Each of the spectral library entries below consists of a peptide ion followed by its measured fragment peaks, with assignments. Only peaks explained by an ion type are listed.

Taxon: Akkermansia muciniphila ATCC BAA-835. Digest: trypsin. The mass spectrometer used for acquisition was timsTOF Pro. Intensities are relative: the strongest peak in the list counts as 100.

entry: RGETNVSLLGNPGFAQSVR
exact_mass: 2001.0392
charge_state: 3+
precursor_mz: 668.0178
productMz: [861.4539,857.4430,839.4363,726.3473,975.5000,744.3569,1027.5450,764.3917,657.3300,558.2634,1141.6035,485.7708,970.5386,1032.5217,573.3064,372.6854,564.7832,664.3466,560.3171,489.2846,639.3260]
y: [100,36,27,26,15,14,13,12,10,7,7,6,6,6,4,4,4,4,4,3,3]
assignment: ["y8+","b8+","b8-H2O+","b7-H2O+","y9+","b7+","b10+","y7+","b6+","b5+","b11+","b9++","b9+","y10+","y11++","b7++","y11-NH3++","y13-H2O++","y5+","y4+","b6-H2O+"]
How sure: 99%

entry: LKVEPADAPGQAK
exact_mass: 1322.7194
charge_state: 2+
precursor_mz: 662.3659
productMz: [1323.7230,854.4335,470.2957,1210.6385,500.2792,1082.5420,983.4773,341.2546,571.3155,242.1880,757.3833,753.4131,686.3431,824.4481,965.4628,357.2129,442.3024,324.2314,323.2400,1192.6198]
y: [100,27,11,10,9,7,6,5,5,3,3,2,2,2,2,2,1,1,1,1]
assignment: ["precursor+","y9+","b4+","y12+","y5+","y11+","y10+","b3+","y6+","b2+","y8+","b7+","y7+","b8+","y10-H2O+","internal KVE","a4+","b3-NH3+","b3-H2O+","y12-H2O+"]
How sure: 99%

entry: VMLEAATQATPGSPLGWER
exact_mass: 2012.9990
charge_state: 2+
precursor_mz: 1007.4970
productMz: [2013.9969,998.4985,757.3948,615.3142,844.4217,915.4515,1099.5403,716.3588,544.2749,547.2620,1016.4987,304.1577,892.4484,516.2827,897.4418]
y: [100,77,38,25,23,21,18,18,11,9,9,7,5,5,5]
assignment: ["precursor+","y9+","y6+","b6+","b8+","b9+","y10+","b7+","b5+","y4+","b10+","y2+","y17++","a5+","b9-H2O+"]
How sure: 90%